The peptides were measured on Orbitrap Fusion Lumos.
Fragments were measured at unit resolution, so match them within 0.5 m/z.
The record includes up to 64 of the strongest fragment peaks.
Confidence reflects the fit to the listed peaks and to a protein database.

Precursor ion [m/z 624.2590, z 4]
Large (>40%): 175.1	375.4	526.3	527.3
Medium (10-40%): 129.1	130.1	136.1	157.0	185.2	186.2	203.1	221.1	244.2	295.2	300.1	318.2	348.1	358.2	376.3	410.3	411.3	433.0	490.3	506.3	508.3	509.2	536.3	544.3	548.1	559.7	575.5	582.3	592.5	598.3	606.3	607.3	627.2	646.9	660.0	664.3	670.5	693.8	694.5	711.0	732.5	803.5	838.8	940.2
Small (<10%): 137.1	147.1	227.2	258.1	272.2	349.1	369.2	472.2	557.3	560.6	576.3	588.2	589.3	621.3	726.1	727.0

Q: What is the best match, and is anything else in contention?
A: DSDAESDAGKKES(+79.97)DDDSRPPHR 99%

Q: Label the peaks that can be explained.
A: 175.1 (y1) | 203.1 (b2) | 295.2 (y2-NH3) | 300.1 (b3-H2O) | 318.2 (b3) | 375.4 (y6²⁺) | 506.3 (y4) | 627.2 (y17-H3PO4³⁺)

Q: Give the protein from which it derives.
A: Microtubule cross-linking factor 3 (Mtcl3, Q6NZL0), residues 748 to 769.

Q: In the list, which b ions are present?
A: b2 and b3.